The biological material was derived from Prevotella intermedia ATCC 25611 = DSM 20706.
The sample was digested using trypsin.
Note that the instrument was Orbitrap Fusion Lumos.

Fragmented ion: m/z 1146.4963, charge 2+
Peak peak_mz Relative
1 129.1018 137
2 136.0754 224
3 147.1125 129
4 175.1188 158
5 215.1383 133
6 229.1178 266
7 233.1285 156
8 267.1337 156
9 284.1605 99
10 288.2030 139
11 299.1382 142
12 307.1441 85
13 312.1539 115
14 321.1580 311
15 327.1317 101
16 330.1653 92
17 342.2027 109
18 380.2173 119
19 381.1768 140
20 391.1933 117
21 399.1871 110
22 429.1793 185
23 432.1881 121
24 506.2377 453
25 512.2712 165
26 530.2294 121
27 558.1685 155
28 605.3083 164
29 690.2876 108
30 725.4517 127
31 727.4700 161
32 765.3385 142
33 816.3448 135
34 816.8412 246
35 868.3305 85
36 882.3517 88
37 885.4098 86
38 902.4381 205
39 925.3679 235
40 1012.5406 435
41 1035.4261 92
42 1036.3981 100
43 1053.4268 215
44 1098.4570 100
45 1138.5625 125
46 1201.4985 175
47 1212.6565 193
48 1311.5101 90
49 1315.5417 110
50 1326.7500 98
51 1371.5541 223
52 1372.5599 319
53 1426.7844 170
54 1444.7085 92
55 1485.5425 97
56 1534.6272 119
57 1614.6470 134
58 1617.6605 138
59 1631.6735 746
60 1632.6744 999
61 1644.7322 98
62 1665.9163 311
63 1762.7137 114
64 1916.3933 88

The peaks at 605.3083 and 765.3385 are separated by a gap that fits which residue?
The interval measures 160.0302 and matches cysteine (C) with carbamidomethylation, residue mass 160.0306.

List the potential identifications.
LDLTSMPYGNFQC(cam)C(cam)VGQC(pam)K
Posterior probability: 0.90

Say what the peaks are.
y1-H2O+ 129.1018; Y immonium 136.0754; y1+ 147.1125; b2+ 229.1178; DLT-H2O internal 312.1539; y2+ 321.1580; DLT internal 330.1653; b3+ 342.2027; y3-NH3+ 432.1881; y4+ 506.2377; b5-H2O+ 512.2712; y5+ 605.3083; y6+ 765.3385; y13++ 816.3448; y13++ M+1 816.8412; y7+ 925.3679; y8-NH3+ 1036.3981; y8+ 1053.4268; y11+ 1371.5541; y11+ M+1 1372.5599; y12+ 1534.6272; y13-NH3+ 1614.6470; y13+ 1631.6735; y13+ M+1 1632.6744; y14+ 1762.7137

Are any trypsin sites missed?
None present.

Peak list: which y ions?
y1, y2, y4, y5, y6, y7, y8, y11, y12, y13 and y14.